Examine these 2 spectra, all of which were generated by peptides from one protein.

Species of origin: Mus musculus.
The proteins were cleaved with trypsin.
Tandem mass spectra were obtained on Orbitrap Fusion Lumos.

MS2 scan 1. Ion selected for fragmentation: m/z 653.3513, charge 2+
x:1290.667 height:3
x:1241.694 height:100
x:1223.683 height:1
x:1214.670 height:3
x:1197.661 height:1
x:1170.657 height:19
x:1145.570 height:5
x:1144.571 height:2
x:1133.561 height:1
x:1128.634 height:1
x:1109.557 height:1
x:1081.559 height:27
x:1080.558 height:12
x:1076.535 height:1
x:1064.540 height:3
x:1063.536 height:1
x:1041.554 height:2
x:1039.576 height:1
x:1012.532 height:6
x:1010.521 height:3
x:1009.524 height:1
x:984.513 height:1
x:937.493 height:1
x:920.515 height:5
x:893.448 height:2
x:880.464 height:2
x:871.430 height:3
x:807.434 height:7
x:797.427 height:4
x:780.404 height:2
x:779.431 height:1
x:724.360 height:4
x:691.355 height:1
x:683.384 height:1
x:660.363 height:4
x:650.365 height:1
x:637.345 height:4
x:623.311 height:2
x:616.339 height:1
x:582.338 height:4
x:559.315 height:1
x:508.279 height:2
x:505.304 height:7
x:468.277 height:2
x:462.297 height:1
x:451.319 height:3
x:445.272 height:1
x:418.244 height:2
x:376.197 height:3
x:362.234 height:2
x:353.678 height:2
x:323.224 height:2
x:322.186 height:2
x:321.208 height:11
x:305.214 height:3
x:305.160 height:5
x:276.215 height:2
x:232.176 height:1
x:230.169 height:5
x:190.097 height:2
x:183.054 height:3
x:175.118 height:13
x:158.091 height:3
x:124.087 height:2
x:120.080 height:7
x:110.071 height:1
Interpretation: [TMTpro]-GM[Oxidation]NTFLFR
Probability correct: 0.99
Alternative assignments: none found
Annotated peaks: 120.080 imm F, 158.091 y1-NH3, 175.118 y1, 305.160 y2-NH3, 305.214 tag ion, 322.186 y2, 362.234 b1, 418.244 y3-NH3, 445.272 b2-CH4SO, 559.315 b3-CH4SO, 582.338 y4, 623.311 b3, 660.363 b4-CH4SO, 683.384 y5, 724.360 b4, 780.404 y6-NH3, 797.427 y6, 807.434 b5-CH4SO, 871.430 b5, 880.464 y7-CH4SO, 920.515 b6-CH4SO, 984.513 b6

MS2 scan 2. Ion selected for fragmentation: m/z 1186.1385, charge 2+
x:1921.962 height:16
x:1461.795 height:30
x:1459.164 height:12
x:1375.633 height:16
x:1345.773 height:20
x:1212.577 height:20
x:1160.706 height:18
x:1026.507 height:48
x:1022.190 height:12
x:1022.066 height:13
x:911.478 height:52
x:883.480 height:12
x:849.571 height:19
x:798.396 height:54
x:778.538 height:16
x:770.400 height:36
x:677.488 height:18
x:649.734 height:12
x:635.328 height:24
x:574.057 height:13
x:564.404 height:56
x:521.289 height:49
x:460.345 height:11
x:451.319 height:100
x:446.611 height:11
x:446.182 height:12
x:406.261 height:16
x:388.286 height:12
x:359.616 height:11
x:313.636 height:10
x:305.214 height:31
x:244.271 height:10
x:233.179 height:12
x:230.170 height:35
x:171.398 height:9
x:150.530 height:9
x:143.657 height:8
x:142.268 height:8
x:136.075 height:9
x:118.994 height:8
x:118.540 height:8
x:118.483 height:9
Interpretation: [TMTpro]-TDNYIN[Deamidated]GEYFATIIK[TMTpro]
Probability correct: 0.99
Alternative assignments: none found
Annotated peaks: 136.075 imm Y, 305.214 tag ion, 406.261 b1, 451.319 y1, 521.289 b2, 564.404 y2, 635.328 b3, 677.488 y3, 770.400 a4, 778.538 y4, 798.396 b4, 849.571 y5, 883.480 a5, 911.478 b5, 1026.507 b6, 1212.577 b8, 1345.773 y9, 1375.633 b9

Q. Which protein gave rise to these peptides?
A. AMP deaminase 1 (Ampd1, Q3V1D3).

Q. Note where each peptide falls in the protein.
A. TDNYINGEYFATIIK (392-406), GMNTFLFR (561-568).

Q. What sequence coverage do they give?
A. They cover 3% of the protein, 23 of its 745 residues.